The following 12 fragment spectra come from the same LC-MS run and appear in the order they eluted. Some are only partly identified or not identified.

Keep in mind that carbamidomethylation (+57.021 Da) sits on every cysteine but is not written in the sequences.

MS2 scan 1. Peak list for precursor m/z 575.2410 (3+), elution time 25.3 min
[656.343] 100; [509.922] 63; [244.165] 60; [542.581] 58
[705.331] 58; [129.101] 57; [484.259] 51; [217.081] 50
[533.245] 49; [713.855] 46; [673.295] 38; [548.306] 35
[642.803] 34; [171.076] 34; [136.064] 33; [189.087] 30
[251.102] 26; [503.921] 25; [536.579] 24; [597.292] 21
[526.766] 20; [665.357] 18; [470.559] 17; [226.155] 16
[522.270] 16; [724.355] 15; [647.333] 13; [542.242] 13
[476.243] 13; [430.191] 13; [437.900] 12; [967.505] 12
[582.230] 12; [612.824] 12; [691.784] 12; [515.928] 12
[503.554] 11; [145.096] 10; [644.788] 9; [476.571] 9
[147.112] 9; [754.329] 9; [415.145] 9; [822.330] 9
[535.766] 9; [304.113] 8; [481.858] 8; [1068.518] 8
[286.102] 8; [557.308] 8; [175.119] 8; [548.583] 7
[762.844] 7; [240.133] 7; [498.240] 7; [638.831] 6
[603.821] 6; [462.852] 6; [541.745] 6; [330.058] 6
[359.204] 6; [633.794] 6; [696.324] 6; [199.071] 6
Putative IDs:
* TDSEKPFRGS[Phospho]QS[Phospho]PK, secure
Chemical formula: C66H108N20O30P2
From protein: Thyroid hormone receptor-associated protein 3 (THRAP3, Q9Y2W1)
Residues: 397-410
Observed mass: 1722.701 Da
Peak annotations: {"129.101": "y1-H2O", "147.112": "y1", "189.087": "a2", "199.071": "b2-H2O", "217.081": "b2", "226.155": "y2-H2O", "244.165": "y2", "286.102": "b3-H2O", "304.113": "b3", "415.145": "b4-H2O", "533.245": "y9-H3PO4^2", "542.581": "parent-H3PO4^3", "582.230": "y9^2", "597.292": "y10-H3PO4^2", "691.784": "b12-H3PO4^2", "705.331": "y12-H3PO4^2", "762.844": "y13-H3PO4^2"}

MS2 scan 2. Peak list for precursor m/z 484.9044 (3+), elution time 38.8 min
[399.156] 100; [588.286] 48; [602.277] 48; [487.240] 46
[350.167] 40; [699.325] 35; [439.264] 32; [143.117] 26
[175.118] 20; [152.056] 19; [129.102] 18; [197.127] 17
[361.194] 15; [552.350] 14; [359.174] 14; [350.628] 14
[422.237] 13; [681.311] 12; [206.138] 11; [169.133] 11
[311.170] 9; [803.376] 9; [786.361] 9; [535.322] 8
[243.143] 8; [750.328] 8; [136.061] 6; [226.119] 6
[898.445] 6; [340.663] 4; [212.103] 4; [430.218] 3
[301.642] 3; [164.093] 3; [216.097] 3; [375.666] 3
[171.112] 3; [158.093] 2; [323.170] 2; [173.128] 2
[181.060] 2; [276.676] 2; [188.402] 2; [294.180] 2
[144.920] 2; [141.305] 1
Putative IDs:
* KNPVISQTGS[Phospho]WR, secure
Chemical formula: C60H98N19O21P
From protein: Neuron navigator 2 (NAV2, Q8IVL1)
Residues: 1050-1061
Observed mass: 1451.691 Da
Peak annotations: {"158.093": "y1-NH3", "169.133": "PV-CO internal", "175.118": "y1", "197.127": "PV internal", "212.103": "NP internal", "216.097": "SQ internal", "226.119": "b2-NH3", "243.143": "b2", "276.676": "b5^2", "311.170": "NPV internal", "323.170": "b3-NH3", "361.194": "y2", "399.156": "y6-NH3^2", "422.237": "b4-NH3", "430.218": "y3-H3PO4", "439.264": "b4", "487.240": "y4-H3PO4", "535.322": "b5-NH3", "552.350": "b5", "588.286": "y5-H3PO4", "803.376": "y7-H3PO4"}

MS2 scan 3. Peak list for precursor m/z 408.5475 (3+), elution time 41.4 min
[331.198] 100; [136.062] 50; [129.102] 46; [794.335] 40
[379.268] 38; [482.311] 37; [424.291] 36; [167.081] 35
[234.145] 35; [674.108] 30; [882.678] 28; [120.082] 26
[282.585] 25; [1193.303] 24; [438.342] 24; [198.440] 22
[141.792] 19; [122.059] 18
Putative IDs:
* KIS[Phospho]ILEEPSK, probable
Chemical formula: C51H91N12O20P
From protein: SPATS2-like protein (SPATS2L, Q9NUQ6)
Residues: 133-142
Observed mass: 1222.621 Da
Peak annotations: {"129.102": "y1-H2O", "234.145": "y2", "331.198": "y3", "424.291": "b4-H3PO4"}

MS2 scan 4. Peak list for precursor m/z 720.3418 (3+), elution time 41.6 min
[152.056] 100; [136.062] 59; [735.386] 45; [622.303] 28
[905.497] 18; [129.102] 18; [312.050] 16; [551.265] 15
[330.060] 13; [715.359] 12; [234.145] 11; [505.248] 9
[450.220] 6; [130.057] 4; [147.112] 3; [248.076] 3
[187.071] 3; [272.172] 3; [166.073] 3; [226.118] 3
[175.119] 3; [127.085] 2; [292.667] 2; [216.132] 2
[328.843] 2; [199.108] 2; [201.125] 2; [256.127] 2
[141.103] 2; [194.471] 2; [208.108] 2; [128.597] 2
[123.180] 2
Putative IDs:
* KVTAEADSSS[Phospho]PTGILATSESK, favoured
* KVTAEADSS[Phospho]SPTGILATSESK, outside chance
Observed mass: 2158.004 Da
Peak annotations, taking the likeliest candidate: {"129.102": "y1-H2O", "147.112": "y1", "216.132": "y2-H2O", "234.145": "y2", "256.127": "PTG internal", "450.220": "y4", "551.265": "y5", "622.303": "y6", "715.359": "b7", "735.386": "y7", "905.497": "y9"}

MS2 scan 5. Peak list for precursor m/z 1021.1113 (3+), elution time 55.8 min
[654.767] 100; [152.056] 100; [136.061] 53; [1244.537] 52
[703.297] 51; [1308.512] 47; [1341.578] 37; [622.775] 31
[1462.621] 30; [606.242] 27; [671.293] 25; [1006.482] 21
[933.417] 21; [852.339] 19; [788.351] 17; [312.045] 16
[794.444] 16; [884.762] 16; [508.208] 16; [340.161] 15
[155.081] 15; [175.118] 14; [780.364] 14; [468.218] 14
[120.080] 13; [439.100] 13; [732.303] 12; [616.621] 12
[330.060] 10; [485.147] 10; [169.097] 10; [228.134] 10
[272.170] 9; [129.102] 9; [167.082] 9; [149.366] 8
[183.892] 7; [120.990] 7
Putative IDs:
* GAINMGDAFSPAPAGNQGPPPMMGM[Oxidation]NMNNR, outside chance
* GAINMGDAFSPAPAGNQGPPPMMGMNM[Oxidation]NNR, outside chance
Observed mass: 3060.312 Da
Peak annotations, taking the likeliest candidate: {"120.080": "imm. F", "175.118": "y1", "340.161": "PAGN internal", "468.218": "PAGNQ internal", "606.242": "y10^2", "654.767": "y11^2", "671.293": "y12-CH4SO^2", "703.297": "y12^2", "852.339": "y7", "1244.537": "y11-CH4SO", "1308.512": "y11", "1341.578": "y12-CH4SO", "1462.621": "y13"}

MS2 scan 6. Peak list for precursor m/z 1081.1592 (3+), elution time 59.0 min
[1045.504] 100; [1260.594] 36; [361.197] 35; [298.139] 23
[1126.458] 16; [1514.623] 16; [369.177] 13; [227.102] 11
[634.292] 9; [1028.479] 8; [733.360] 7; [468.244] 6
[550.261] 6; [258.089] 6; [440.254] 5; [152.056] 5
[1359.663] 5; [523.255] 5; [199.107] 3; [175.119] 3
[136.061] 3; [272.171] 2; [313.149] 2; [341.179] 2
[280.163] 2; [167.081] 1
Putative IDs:
* TPQPGS[Phospho]PSPNTPCLPEAAVSQPGSAVASDWR, uncertain
* TPQPGSPS[Phospho]PNTPCLPEAAVSQPGSAVASDWR, outside chance
* TPQPGSPSPNT[Phospho]PCLPEAAVSQPGSAVASDWR, outside chance
From protein: Telomere length regulation protein TEL2 homolog (TELO2, Q9Y4R8)
Residues: 632-662
Observed mass: 3240.456 Da
Peak annotations, taking the likeliest candidate: {"175.119": "y1", "199.107": "b2", "227.102": "PE internal", "258.089": "PC internal", "298.139": "PEA internal", "313.149": "PNT internal", "361.197": "y2", "369.177": "PEAA internal", "468.244": "PEAAV internal", "523.255": "y10^2", "550.261": "b6-H3PO4", "634.292": "y5", "733.360": "y6", "1028.479": "y10-NH3", "1045.504": "y10", "1126.458": "b11-H2O", "1260.594": "y12", "1359.663": "y13", "1514.623": "b14"}

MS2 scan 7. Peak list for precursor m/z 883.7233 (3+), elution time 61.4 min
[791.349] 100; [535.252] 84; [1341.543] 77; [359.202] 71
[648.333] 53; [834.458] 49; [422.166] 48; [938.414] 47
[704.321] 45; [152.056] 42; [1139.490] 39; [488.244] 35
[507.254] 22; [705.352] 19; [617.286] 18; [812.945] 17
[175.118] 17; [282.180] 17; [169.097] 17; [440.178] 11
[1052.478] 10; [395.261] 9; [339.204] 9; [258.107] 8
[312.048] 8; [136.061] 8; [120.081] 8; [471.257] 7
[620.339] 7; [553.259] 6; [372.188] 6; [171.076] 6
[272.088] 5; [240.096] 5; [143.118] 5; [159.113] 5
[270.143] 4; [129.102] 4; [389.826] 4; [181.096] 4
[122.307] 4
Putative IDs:
* SS[Phospho]DPALIGLSTSVSDSNFSSEEPSR, outside chance
* S[Phospho]SDPALIGLSTSVSDSNFSSEEPSR, outside chance
* SSDPALIGLS[Phospho]TSVSDSNFSSEEPSR, outside chance
* SSDPALIGLSTS[Phospho]VSDSNFSSEEPSR, outside chance
From protein: Partitioning defective 3 homolog (PARD3, Q8TEW0)
Residues: 143-167
Observed mass: 2648.148 Da
Peak annotations, taking the likeliest candidate: {"120.081": "imm. F", "169.097": "PA internal", "175.118": "y1", "272.088": "b3-H3PO4", "282.180": "PAL internal", "359.202": "y3", "395.261": "PALI internal", "440.178": "b5-H3PO4", "488.244": "y4", "553.259": "b6-H3PO4", "617.286": "y5", "704.321": "y6", "791.349": "y7", "938.414": "y8", "1139.490": "y10", "1341.543": "y12"}

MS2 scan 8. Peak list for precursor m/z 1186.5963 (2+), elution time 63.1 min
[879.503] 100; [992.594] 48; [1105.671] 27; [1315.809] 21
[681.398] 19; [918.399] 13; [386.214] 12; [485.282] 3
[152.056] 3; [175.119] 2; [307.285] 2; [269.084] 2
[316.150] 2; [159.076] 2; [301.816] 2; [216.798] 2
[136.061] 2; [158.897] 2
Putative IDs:
* ASLDSAGGSGSS[Phospho]PILLPTPVVGGPR, uncertain
* ASLDSAGGS[Phospho]GSSPILLPTPVVGGPR, outside chance
* ASLDS[Phospho]AGGSGSSPILLPTPVVGGPR, outside chance
* ASLDSAGGSGS[Phospho]SPILLPTPVVGGPR, outside chance
From protein: Rhotekin (RTKN, Q9BST9)
Residues: 231-255
Observed mass: 2371.178 Da
Peak annotations, taking the likeliest candidate: {"159.076": "b2", "175.119": "y1", "316.150": "SLD internal", "386.214": "y4", "485.282": "y5", "681.398": "y7", "879.503": "y9", "992.594": "y10", "1105.671": "y11", "1315.809": "y13"}

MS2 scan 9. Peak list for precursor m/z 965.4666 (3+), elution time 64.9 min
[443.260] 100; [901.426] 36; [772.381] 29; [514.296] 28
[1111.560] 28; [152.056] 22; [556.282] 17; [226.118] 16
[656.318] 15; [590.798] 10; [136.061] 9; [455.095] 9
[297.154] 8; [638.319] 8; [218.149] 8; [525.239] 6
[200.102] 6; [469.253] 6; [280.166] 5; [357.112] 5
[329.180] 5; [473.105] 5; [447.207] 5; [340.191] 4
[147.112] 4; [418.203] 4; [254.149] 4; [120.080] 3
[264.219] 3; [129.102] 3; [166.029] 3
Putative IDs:
* LSAQGQAISVVGSLSSMS[Phospho]PLEEEAPQAK, favoured
* LS[Phospho]AQGQAISVVGSLSSMSPLEEEAPQAK, outside chance
Observed mass: 2893.378 Da
Peak annotations, taking the likeliest candidate: {"129.102": "y1-H2O", "147.112": "y1", "200.102": "AQ internal", "218.149": "y2", "226.118": "PQ internal", "254.149": "b3-H2O", "297.154": "APQ internal", "329.180": "y3-NH3", "443.260": "y4", "514.296": "y5", "556.282": "y10^2", "590.798": "y11-H3PO4^2", "638.319": "b7-H2O", "656.318": "y12-H3PO4^2", "772.381": "y7", "901.426": "y8", "1111.560": "y10"}

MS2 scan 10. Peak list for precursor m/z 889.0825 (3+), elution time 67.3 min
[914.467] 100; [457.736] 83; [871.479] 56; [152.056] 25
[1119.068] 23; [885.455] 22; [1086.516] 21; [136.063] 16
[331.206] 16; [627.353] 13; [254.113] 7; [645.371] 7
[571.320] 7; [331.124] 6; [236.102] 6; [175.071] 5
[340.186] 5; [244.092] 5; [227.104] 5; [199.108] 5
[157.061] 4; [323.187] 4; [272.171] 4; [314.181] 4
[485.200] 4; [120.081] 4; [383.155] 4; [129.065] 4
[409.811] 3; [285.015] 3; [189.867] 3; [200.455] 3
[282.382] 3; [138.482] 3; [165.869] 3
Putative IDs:
* SSSS[Phospho]PELQTLQDILGDPGDKADVGR, uncertain
* SSS[Phospho]SPELQTLQDILGDPGDKADVGR, outside chance
* SS[Phospho]SSPELQTLQDILGDPGDKADVGR, outside chance
* S[Phospho]SSSPELQTLQDILGDPGDKADVGR, outside chance
From protein: Tuberin (TSC2, P49815)
Residues: 1385-1409
Observed mass: 2664.226 Da
Peak annotations, taking the likeliest candidate: {"157.061": "b2-H2O", "175.071": "b2", "199.108": "PE-CO internal", "227.104": "PE internal", "244.092": "b3-H2O", "314.181": "y3-NH3", "323.187": "y6^2", "331.124": "b4-H3PO4", "331.206": "y3", "340.186": "PEL internal", "457.736": "y9^2", "627.353": "y6-H2O", "645.371": "y6", "885.455": "y17^2", "914.467": "y9", "1086.516": "y11", "1119.068": "y21^2"}

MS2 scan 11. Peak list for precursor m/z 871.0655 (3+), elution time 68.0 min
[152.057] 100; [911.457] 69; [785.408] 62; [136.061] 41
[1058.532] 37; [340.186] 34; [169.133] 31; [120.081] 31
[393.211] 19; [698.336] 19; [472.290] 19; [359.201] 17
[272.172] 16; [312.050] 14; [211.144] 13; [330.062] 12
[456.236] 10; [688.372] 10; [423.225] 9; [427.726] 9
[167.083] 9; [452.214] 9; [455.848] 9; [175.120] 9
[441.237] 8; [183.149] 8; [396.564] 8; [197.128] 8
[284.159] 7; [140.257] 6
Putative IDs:
* EGDPVSLSTPLETEFGS[Phospho]PSELSPR, probable
Chemical formula: C109H172N27O45P
From protein: Telomerase Cajal body protein 1 (WRAP53, Q9BUR4)
Residues: 69-92
Observed mass: 2610.175 Da
Peak annotations: {"120.081": "imm. F", "169.133": "PV-CO internal", "175.120": "y1", "183.149": "PL-CO internal", "197.128": "PV internal", "211.144": "PL internal", "272.172": "y2", "284.159": "PVS internal", "340.186": "PLE internal", "359.201": "y3", "393.211": "y7^2", "427.726": "y8-H3PO4^2", "441.237": "TPLE internal", "456.236": "y9-H3PO4^2", "472.290": "y4", "688.372": "y6", "698.336": "b7", "785.408": "y7", "911.457": "y9-H3PO4", "1058.532": "y10-H3PO4"}

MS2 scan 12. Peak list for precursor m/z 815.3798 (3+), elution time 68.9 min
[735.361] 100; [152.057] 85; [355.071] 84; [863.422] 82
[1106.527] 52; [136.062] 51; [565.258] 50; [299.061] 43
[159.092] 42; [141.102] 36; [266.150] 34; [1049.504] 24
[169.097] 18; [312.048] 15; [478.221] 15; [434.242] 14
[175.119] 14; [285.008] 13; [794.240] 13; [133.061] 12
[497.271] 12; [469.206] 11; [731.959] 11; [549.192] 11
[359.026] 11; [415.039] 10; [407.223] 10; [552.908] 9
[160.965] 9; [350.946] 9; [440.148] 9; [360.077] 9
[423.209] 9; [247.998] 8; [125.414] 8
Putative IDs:
* S[Phospho]VPSVFAAAAAGTQGWQGLSSSER, favoured
* SVPS[Phospho]VFAAAAAGTQGWQGLSSSER, outside chance
From protein: Angiomotin-like protein 2 (AMOTL2, Q9Y2J4)
Residues: 667-690
Observed mass: 2443.118 Da
Peak annotations, taking the likeliest candidate: {"159.092": "imm. W", "169.097": "b2-H3PO4", "175.119": "y1", "266.150": "b3-H3PO4", "423.209": "y8-H2O^2", "478.221": "y4", "565.258": "y5", "735.361": "y7", "863.422": "y8", "1049.504": "y9", "1106.527": "y10"}

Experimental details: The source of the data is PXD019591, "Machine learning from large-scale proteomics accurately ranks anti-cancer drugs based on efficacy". The sample is from Homo sapiens. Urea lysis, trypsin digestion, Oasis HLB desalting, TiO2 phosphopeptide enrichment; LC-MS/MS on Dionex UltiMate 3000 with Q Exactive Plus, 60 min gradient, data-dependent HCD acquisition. Experimental condition: material: cancer cell line. Cleaved with trypsin. What were the spectra measured on? Q Exactive Plus.